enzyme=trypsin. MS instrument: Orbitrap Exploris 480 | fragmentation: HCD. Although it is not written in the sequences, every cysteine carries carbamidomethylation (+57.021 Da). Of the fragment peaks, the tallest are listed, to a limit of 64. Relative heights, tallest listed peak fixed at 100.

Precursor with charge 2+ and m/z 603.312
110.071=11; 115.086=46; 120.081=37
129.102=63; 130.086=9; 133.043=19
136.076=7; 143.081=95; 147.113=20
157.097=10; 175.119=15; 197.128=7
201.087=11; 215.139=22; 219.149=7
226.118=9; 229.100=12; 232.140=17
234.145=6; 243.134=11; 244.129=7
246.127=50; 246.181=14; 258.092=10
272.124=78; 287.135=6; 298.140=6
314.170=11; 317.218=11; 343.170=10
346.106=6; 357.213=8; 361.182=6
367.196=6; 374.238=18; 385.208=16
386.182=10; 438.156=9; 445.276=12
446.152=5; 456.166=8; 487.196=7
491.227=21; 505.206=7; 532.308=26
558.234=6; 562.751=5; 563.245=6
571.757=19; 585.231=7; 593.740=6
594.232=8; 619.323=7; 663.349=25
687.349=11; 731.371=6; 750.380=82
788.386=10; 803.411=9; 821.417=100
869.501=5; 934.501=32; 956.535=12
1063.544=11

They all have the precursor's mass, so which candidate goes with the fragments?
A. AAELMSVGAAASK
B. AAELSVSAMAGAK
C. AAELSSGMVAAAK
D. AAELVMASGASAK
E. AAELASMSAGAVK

AAELASMSAGAVK (E). Matched b and y fragment ions: 8 for A, 7 for B, 7 for C, 7 for D and 14 for E.

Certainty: 99%
Marked peaks:
- 147.113: y1 +K
- 246.181: y2 +V
- 317.218: y3 +A
- 374.238: y4 +G
- 445.276: y5 +A
- 532.308: y6 +S
- 663.349: y7 +M
- 750.380: y8 +S
- 821.417: y9 +A
- 934.501: y10 +L
- 1063.544: y11 +E
- 143.081: b2 +AA
- 272.124: b3 +E
- 385.208: b4 +L
- 129.102: y1-H2O
- 130.086: y1-NH3
- 357.213: y4-NH3
- 803.411: y9-H2O
- 367.196: b4-H2O
- 115.086: a2
- 244.129: a3
- 201.087: internal AE
- 215.139: internal EL-CO
- 243.134: internal EL
- 287.135: internal SAGA
- 314.170: internal AEL